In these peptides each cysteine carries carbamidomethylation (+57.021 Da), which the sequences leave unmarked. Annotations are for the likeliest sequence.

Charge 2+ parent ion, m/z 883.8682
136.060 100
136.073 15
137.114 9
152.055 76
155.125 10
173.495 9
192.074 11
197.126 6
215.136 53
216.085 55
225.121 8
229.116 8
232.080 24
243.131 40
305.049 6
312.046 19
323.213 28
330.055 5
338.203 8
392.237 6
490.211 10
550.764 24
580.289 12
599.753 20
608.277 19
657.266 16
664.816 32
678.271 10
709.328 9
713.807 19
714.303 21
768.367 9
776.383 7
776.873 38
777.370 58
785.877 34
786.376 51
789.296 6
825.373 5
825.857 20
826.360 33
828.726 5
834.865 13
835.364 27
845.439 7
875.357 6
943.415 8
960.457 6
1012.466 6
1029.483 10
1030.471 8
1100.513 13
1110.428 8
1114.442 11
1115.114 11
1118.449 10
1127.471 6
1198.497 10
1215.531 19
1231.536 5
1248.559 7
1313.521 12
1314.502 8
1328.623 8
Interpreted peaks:
mz,ion
155.125,y1
323.213,y3
490.211,y4
678.271,y6
943.415,y8
243.131,b2
137.114,y1-H2O
392.237,y4-H3PO4
580.289,y6-H3PO4
709.328,y7-H3PO4
789.296,y7-H2O
845.439,y8-H3PO4
960.457,y9-H3PO4
1127.471,y10-H3PO4
1198.497,y11-H3PO4
599.753,y11-H3PO4++
1313.521,y12-H3PO4
657.266,y12-H3PO4++
713.807,y13-H3PO4++
225.121,b2-H2O
338.203,b3-H2O
215.136,a2
834.865,precursor-H3PO4++
875.357,precursor-NH3++
714.303,y13-H3PO4++ isotope
1314.502,y12-H3PO4 isotope
Assignment: EIIDAS(+79.97)DK(+8.01)EGMS(+79.97)PAK(+8.01), 0.99
Molecular formula: C54[13C]12H113N13[15N]4O32P2S; From protein: Serine/threonine-protein kinase PRP4 homolog (PRP4K, Q13523); Precursor neutral mass: 1765.722 Da; Order taken from the database: E1-I2, I3-D7, K8-E9, G10-M11, P13-A14

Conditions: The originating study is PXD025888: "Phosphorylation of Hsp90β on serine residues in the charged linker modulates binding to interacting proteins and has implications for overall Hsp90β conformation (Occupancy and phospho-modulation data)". Biological source: Homo sapiens. The measurements were made on Orbitrap Fusion.